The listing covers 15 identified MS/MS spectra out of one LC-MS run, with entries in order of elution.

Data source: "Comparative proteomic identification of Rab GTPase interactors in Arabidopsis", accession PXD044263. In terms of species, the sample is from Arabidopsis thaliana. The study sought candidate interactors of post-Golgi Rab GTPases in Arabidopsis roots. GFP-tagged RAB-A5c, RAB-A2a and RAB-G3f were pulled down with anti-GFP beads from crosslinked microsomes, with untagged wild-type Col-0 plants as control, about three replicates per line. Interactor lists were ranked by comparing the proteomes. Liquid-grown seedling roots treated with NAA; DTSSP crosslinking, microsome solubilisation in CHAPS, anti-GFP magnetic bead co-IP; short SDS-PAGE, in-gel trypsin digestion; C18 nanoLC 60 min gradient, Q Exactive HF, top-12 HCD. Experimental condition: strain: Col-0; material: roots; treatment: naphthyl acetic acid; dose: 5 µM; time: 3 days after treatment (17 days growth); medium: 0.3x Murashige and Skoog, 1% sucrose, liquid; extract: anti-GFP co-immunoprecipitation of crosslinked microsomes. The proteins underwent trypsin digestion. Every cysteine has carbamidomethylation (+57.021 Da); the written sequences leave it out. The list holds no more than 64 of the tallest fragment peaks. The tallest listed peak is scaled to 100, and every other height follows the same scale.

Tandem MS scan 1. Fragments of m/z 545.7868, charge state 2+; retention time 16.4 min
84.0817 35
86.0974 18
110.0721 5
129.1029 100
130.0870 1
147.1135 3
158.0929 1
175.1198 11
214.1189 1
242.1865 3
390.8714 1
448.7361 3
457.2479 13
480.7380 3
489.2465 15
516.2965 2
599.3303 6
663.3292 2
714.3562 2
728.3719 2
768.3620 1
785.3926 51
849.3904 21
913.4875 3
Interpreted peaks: 84.0817 (immonium K-NH3) | 86.0974 (immonium L/I) | 158.0929 (y1-NH3) | 175.1198 (y1) | 242.1865 (b2) | 457.2479 (y8-CH4SO++) | 480.7380 (y8-NH3++) | 489.2465 (y8++) | 516.2965 (y4) | 599.3303 (y5-CH4SO) | 663.3292 (y5) | 728.3719 (y6-CH4SO) | 785.3926 (y7-CH4SO) | 849.3904 (y7) | 913.4875 (y8-CH4SO)
Leading candidate: IKGEM[Oxidation]NQVR (confidence 0.99)

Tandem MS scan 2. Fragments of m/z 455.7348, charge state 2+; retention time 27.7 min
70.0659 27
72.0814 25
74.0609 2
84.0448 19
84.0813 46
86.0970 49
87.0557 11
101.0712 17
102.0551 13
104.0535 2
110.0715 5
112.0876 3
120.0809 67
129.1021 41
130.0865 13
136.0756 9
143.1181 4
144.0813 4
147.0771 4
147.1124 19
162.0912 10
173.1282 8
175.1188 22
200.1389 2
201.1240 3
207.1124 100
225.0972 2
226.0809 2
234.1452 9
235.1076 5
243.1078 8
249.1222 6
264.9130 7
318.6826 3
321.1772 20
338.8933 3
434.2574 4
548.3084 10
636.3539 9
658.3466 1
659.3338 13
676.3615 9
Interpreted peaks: 84.0448 (immonium Q-NH3) | 84.0813 (immonium K-NH3) | 86.0970 (immonium L/I) | 87.0557 (immonium N) | 101.0712 (immonium Q) | 120.0809 (immonium F) | 129.1021 (y1-H2O) | 130.0865 (y1-NH3) | 147.1124 (y1) | 173.1282 (int(IS-CO)) | 201.1240 (int(IS)) | 207.1124 (a2) | 234.1452 (y2) | 235.1076 (b2) | 243.1078 (int(QN)) | 321.1772 (y3) | 434.2574 (y4) | 548.3084 (y5) | 658.3466 (y6-H2O) | 659.3338 (y6-NH3) | 676.3615 (y6)
Leading candidate: SFQNISSK (confidence 0.99)

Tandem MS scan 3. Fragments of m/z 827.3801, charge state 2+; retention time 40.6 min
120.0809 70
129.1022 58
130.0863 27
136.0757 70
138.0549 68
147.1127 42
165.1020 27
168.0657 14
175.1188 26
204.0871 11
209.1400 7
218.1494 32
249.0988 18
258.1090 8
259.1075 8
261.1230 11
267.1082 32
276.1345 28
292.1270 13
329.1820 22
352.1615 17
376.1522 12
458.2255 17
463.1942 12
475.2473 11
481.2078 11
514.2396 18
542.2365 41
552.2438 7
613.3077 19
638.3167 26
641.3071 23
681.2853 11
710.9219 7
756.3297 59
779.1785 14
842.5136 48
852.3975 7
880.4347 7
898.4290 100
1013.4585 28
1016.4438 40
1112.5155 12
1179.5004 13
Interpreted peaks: 120.0809 (immonium F) | 129.1022 (y1-H2O) | 130.0863 (y1-NH3) | 136.0757 (immonium Y) | 147.1127 (y1) | 218.1494 (y2) | 249.0988 (int(EH-H2O)) | 258.1090 (int(QE)) | 259.1075 (b2-NH3) | 261.1230 (int(PY)) | 267.1082 (int(EH)) | 276.1345 (b2) | 292.1270 (int(YQ)) | 329.1820 (y3-H2O) | 352.1615 (int(HVD)) | 376.1522 (int(DPY)) | 458.2255 (y4-NH3) | 475.2473 (y4) | 514.2396 (a4) | 542.2365 (b4) | 552.2438 (int(PYYQ)) | 613.3077 (a5) | 638.3167 (y5) | 641.3071 (b5) | 681.2853 (int(PYYQE)) | 756.3297 (b6) | 898.4290 (y7) | 1013.4585 (y8) | 1016.4438 (b8) | 1112.5155 (y9) | 1179.5004 (b9)
Leading candidate: FQEHVDPYYQEAK (confidence 0.99)

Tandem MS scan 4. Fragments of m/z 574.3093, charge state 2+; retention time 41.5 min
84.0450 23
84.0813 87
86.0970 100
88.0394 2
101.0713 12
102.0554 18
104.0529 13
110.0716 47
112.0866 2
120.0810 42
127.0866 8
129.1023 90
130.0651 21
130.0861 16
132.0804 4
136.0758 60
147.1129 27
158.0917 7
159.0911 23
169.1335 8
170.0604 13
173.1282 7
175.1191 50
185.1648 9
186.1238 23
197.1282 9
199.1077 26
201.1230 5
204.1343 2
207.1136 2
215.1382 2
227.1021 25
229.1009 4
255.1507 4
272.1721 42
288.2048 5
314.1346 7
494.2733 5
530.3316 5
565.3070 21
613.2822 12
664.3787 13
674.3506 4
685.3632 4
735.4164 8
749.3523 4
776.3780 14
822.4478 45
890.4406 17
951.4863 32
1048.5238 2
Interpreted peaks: 84.0450 (immonium E-H2O) | 102.0554 (immonium E) | 112.0866 (immonium R-NH3) | 136.0758 (immonium Y) | 158.0917 (y1-NH3) | 169.1335 (a2) | 175.1191 (y1) | 197.1282 (b2) | 314.1346 (int(PES)) | 494.2733 (y4) | 565.3070 (y5) | 664.3787 (y6) | 735.4164 (y7) | 822.4478 (y8) | 951.4863 (y9)
Leading candidate: VPESAVAGVYR (confidence 0.99)

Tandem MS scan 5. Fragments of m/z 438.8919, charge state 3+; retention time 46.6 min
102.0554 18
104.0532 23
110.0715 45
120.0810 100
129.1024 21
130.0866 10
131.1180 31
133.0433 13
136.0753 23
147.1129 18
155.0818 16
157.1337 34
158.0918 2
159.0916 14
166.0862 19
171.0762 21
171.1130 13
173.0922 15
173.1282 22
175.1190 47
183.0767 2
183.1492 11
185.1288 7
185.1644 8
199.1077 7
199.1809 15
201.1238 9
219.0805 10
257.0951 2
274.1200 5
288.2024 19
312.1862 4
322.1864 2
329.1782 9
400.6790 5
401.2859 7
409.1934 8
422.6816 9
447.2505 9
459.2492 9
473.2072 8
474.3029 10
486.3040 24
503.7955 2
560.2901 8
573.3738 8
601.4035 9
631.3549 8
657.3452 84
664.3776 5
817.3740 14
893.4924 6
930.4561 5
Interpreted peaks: 102.0554 (a1) | 110.0715 (immonium H) | 120.0810 (immonium F) | 133.0433 (immonium C(cam)) | 157.1337 (int(AI-CO)) | 158.0918 (y1-NH3) | 171.1130 (int(PT-CO)) | 173.0922 (a2) | 175.1190 (y1) | 183.0767 (b2-H2O) | 185.1288 (int(AI)) | 199.1077 (int(PT)) | 274.1200 (int(LC)) | 322.1864 (y2) | 329.1782 (y5++) | 400.6790 (y6-NH3++) | 409.1934 (y6++) | 459.2492 (y3) | 560.2901 (y4) | 657.3452 (y5) | 817.3740 (y6) | 930.4561 (y7)
Leading candidate: EAAILCPTHFR (confidence 0.99)

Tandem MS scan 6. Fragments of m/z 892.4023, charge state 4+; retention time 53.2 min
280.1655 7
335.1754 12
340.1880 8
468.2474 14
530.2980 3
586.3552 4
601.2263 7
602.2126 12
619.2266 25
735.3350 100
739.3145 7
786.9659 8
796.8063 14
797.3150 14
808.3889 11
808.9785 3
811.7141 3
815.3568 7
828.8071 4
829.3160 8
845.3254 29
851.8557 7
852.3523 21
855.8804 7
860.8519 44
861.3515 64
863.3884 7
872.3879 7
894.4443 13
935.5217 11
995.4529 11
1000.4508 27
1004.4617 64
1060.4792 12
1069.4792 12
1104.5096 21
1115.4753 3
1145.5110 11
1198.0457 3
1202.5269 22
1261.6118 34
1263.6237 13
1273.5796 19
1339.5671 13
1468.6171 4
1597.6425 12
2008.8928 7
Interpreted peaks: 335.1754 (y3) | 340.1880 (int(PEL)) | 468.2474 (int(PELQ)) | 601.2263 (b6-H2O) | 602.2126 (b6-NH3) | 619.2266 (b6) | 735.3350 (y7) | 845.3254 (b8) | 855.8804 (y15++) | 863.3884 (y8) | 995.4529 (y18-H2O++) | 1000.4508 (y9) | 1004.4617 (y18++) | 1060.4792 (y19-NH3++) | 1104.5096 (y20++) | 1115.4753 (y10) | 1145.5110 (y21-NH3++) | 1202.5269 (y11) | 1339.5671 (y12) | 1468.6171 (y13) | 1597.6425 (y14)
Leading candidate: NSSNDTPELQSSVAEPSLIEEHSDHQPSSEGMK (confidence 0.90)

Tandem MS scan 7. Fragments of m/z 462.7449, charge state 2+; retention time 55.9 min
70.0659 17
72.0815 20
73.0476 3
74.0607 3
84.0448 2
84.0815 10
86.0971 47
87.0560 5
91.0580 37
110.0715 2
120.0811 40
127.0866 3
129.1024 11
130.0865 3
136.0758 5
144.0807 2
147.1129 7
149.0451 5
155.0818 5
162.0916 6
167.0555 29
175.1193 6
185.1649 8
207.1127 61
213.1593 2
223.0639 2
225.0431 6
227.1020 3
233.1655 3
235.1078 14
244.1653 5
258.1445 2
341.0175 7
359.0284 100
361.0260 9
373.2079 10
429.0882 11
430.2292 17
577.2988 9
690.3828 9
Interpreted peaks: 70.0659 (immonium P) | 84.0448 (immonium E-H2O) | 84.0815 (immonium K-NH3) | 86.0971 (immonium L/I) | 120.0811 (immonium F) | 127.0866 (int(GP-CO)) | 129.1024 (y1-H2O) | 130.0865 (y1-NH3) | 147.1129 (y1) | 155.0818 (int(GP)) | 207.1127 (a2) | 227.1020 (int(PE)) | 235.1078 (b2) | 258.1445 (y2-H2O) | 373.2079 (y3) | 430.2292 (y4) | 577.2988 (y5) | 690.3828 (y6)
Leading candidate: SFLFGPEK (confidence 0.99)

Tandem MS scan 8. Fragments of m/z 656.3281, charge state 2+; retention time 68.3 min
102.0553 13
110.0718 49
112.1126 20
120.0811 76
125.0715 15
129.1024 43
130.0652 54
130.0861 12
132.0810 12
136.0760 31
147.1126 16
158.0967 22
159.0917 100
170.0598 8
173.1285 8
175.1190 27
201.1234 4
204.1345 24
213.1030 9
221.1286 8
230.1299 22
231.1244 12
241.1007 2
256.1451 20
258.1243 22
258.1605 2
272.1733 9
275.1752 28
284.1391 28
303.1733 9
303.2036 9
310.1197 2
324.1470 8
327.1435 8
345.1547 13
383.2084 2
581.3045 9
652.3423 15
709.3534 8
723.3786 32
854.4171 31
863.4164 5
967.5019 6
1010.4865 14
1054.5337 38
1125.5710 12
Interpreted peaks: 120.0811 (immonium F) | 159.0917 (immonium W) | 173.1285 (int(SL-CO)) | 175.1190 (y1) | 201.1234 (int(SL)) | 230.1299 (a2) | 258.1243 (b2) | 327.1435 (b3-H2O) | 345.1547 (b3) | 581.3045 (y5) | 652.3423 (y6) | 723.3786 (y7) | 854.4171 (y8) | 967.5019 (y9) | 1054.5337 (y10) | 1125.5710 (y11)
Leading candidate: WASLMAATAFSR (confidence 0.99)

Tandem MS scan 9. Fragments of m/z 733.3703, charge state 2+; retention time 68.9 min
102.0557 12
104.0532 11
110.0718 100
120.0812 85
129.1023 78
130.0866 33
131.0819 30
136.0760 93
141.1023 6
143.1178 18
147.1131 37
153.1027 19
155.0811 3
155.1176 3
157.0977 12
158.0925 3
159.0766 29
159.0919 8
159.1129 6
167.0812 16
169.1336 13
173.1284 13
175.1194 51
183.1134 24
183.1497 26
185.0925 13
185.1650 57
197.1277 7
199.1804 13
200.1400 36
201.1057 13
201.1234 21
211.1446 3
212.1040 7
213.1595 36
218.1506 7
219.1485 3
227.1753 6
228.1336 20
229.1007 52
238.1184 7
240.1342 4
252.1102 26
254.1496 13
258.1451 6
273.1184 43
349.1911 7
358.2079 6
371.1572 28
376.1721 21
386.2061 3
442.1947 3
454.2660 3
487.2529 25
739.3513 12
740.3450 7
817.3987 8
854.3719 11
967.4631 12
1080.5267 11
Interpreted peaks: 102.0557 (immonium E) | 104.0532 (immonium M) | 120.0812 (immonium F) | 129.1023 (y1-H2O) | 130.0866 (y1-NH3) | 131.0819 (a2) | 147.1131 (y1) | 159.0766 (b2) | 200.1400 (y2-H2O) | 201.1234 (y2-NH3) | 218.1506 (y2) | 273.1184 (b3) | 349.1911 (y3) | 358.2079 (a4) | 386.2061 (b4) | 739.3513 (y6) | 854.3719 (y7) | 967.4631 (y8) | 1080.5267 (y9)
Leading candidate: SANILLDENFMAK (confidence 0.99)

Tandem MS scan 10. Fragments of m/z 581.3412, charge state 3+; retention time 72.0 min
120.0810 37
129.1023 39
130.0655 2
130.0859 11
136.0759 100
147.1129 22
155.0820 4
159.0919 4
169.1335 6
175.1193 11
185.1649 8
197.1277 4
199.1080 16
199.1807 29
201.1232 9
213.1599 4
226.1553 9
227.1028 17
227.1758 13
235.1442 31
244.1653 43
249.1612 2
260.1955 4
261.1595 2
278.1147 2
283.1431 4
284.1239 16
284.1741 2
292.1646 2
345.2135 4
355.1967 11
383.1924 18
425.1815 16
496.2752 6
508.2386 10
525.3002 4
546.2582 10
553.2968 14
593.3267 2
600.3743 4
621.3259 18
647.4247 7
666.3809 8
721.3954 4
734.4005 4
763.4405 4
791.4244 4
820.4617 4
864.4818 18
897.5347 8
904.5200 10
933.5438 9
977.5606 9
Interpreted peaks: 129.1023 (y1-H2O) | 130.0859 (y1-NH3) | 136.0759 (immonium Y) | 147.1129 (y1) | 169.1335 (a2) | 197.1277 (b2) | 226.1553 (y2-H2O) | 244.1653 (y2) | 284.1239 (int(PEG)) | 355.1967 (a4) | 383.1924 (b4) | 496.2752 (int(PEGVL)) | 508.2386 (int(TYKD)) | 553.2968 (int(PEGVLG)) | 600.3743 (y5) | 763.4405 (y6) | 864.4818 (y7) | 977.5606 (y8)
Leading candidate: VPEGVLGIITYKDIPK (confidence 0.99)

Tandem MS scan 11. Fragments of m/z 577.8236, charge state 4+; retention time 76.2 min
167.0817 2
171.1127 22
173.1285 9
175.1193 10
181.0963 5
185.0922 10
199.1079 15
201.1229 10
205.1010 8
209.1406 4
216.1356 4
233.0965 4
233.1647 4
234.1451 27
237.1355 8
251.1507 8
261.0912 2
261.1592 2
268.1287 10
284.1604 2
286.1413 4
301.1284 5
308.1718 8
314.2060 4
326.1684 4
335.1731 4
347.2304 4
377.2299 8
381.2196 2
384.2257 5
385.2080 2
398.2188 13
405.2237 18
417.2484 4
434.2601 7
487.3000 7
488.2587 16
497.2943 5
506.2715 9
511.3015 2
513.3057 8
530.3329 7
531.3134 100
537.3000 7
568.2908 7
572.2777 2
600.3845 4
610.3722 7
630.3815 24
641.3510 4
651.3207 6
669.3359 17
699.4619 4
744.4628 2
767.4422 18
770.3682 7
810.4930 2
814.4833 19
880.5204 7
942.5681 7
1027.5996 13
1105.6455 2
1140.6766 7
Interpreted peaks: 167.0817 (int(PS-H2O)) | 171.1127 (a2) | 173.1285 (int(SI-CO)) | 181.0963 (b2-H2O) | 185.0922 (int(PS)) | 199.1079 (b2) | 201.1229 (int(SI)) | 209.1406 (int(HV-CO)) | 216.1356 (y2-H2O) | 233.1647 (int(LF-CO)) | 234.1451 (y2) | 237.1355 (int(HV)) | 251.1507 (int(LH)) | 261.1592 (int(LF)) | 268.1287 (int(PTS-H2O)) | 284.1604 (int(VPS)) | 286.1413 (int(PTS)) | 301.1284 (int(HY)) | 308.1718 (int(GLH)) | 314.2060 (int(SIL)) | 326.1684 (b6-H2O++) | 335.1731 (b6++) | 347.2304 (y3) | 384.2257 (y7++) | 385.2080 (int(PSIS)) | 398.2188 (int(FLH)) | 405.2237 (int(PGLH)) | 434.2601 (y4) | 488.2587 (b5-H2O) | 506.2715 (b5) | 511.3015 (int(LFLH)) | 513.3057 (y5-H2O) | 531.3134 (y5) | 568.2908 (int(PGLHY)) | 630.3815 (y6) | 641.3510 (b12++) | 651.3207 (b6-H2O) | 669.3359 (b6) | 767.4422 (y7) | 880.5204 (y8) | 1027.5996 (y9) | 1140.6766 (y10)
Leading candidate: TPGLHYTPTSILFLHVPSISK (confidence 0.99)
Probably mixed in: TMEMMYKDVIQALR, charge 3, m/z 576.96; its peaks: 175.1193 (y1) | 233.0965 (b2) | 487.3000 (y4) | 600.3845 (y5) | 814.4833 (y7) | 942.5681 (y8)

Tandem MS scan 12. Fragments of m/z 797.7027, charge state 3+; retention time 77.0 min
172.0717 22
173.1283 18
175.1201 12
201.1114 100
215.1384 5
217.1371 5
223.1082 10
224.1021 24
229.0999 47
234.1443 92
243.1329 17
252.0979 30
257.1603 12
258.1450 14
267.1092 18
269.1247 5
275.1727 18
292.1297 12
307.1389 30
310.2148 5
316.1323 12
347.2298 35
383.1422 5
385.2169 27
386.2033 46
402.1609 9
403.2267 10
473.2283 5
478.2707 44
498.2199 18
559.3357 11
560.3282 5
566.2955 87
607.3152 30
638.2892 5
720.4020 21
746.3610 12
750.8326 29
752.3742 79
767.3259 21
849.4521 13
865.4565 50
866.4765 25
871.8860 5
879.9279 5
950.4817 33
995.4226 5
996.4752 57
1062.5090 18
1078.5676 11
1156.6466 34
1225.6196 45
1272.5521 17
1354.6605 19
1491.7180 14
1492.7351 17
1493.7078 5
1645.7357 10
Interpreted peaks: 172.0717 (b2) | 234.1443 (y2) | 252.0979 (b3-NH3) | 269.1247 (b3) | 316.1323 (int(PMS)) | 347.2298 (y3) | 383.1422 (b4-NH3) | 402.1609 (int(SEQG)) | 473.2283 (int(TEIE)) | 478.2707 (y4) | 607.3152 (y5) | 720.4020 (y6) | 746.3610 (y12++) | 849.4521 (y7) | 879.9279 (y15-NH3++) | 950.4817 (y8) | 996.4752 (y17++) | 1225.6196 (y10) | 1354.6605 (y11) | 1491.7180 (y12)
Leading candidate: GNPMSEQGVHEFQTEIEMLSK (confidence 0.99)

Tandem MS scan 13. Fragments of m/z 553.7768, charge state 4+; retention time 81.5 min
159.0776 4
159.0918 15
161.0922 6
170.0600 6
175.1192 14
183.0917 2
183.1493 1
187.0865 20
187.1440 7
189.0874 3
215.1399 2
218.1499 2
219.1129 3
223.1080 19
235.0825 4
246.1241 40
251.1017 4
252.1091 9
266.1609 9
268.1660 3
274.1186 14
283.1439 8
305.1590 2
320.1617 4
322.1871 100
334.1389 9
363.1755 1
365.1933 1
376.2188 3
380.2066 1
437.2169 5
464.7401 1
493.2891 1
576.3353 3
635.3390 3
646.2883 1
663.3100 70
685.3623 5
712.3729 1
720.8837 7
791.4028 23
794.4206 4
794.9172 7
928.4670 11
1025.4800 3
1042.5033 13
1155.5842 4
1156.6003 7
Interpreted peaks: 159.0918 (immonium W) | 161.0922 (int(TS-CO)) | 175.1192 (y1) | 187.1440 (int(TL-CO)) | 189.0874 (int(TS)) | 215.1399 (int(TL)) | 219.1129 (y3++) | 223.1080 (int(SY-CO)) | 246.1241 (a2) | 251.1017 (int(SY)) | 252.1091 (int(NH)) | 266.1609 (int(HK)) | 274.1186 (b2) | 305.1590 (y2-NH3) | 320.1617 (int(FAT)) | 322.1871 (y2) | 365.1933 (int(LNH)) | 380.2066 (int(NHK)) | 437.2169 (y3) | 464.7401 (y7++) | 493.2891 (int(LNHK)) | 646.2883 (y5-NH3) | 663.3100 (y5) | 685.3623 (y11++) | 712.3729 (y12-NH3++) | 720.8837 (y12++) | 791.4028 (y6) | 794.4206 (y13++) | 794.9172 (y13++ iso1) | 928.4670 (y7) | 1025.4800 (y8-NH3) | 1042.5033 (y8) | 1155.5842 (y9)
Leading candidate: SWTSYFATLLNHKPEDFR (confidence 0.99)

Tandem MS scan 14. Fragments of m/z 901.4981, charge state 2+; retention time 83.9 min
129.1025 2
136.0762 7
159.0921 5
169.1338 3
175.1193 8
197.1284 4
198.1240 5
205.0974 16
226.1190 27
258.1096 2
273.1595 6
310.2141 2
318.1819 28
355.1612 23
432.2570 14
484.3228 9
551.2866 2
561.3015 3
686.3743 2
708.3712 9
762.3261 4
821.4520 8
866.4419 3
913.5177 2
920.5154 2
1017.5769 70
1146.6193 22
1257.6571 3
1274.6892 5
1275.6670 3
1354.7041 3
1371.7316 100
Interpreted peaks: 169.1338 (int(PV-CO)) | 175.1193 (y1) | 197.1284 (int(PV)) | 198.1240 (int(PQ-CO)) | 205.0974 (b2) | 226.1190 (int(PQ)) | 258.1096 (int(QE)) | 310.2141 (int(PVL)) | 318.1819 (b3) | 355.1612 (int(PQE)) | 432.2570 (y4) | 551.2866 (int(PQEPV)) | 561.3015 (y5) | 686.3743 (y12++) | 708.3712 (y6) | 821.4520 (y7) | 920.5154 (y8) | 1017.5769 (y9) | 1146.6193 (y10) | 1257.6571 (y11-NH3) | 1274.6892 (y11) | 1354.7041 (y12-NH3) | 1371.7316 (y12)
Leading candidate: FGIIPQEPVLFEGTVR (confidence 0.99)

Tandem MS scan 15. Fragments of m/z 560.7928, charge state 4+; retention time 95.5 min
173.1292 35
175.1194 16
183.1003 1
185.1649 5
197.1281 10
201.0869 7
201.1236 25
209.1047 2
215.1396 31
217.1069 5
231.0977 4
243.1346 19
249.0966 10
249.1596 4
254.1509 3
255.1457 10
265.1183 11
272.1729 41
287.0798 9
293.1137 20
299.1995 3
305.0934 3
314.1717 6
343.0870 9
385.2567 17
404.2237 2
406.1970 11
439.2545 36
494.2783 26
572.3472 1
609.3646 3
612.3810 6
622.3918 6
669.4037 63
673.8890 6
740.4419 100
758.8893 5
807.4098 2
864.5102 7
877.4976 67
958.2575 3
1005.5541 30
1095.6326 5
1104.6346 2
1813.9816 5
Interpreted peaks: 173.1292 (int(SI-CO)) | 175.1194 (y1) | 201.0869 (int(AE)) | 201.1236 (int(SI)) | 209.1047 (int(HA)) | 215.1396 (int(EL-CO)) | 243.1346 (int(EL)) | 255.1457 (y2-NH3) | 265.1183 (int(YE-CO)) | 272.1729 (y2) | 287.0798 (b3-H2O) | 293.1137 (int(YE)) | 305.0934 (b3) | 314.1717 (int(IAE)) | 385.2567 (y3) | 406.1970 (int(ELY)) | 439.2545 (y8++) | 609.3646 (y11++) | 612.3810 (y5) | 669.4037 (y6) | 673.8890 (y12++) | 740.4419 (y7) | 877.4976 (y8) | 1005.5541 (y9) | 1104.6346 (y10)
Leading candidate: GCSIAELYELVQHAGNILPR (confidence 0.99)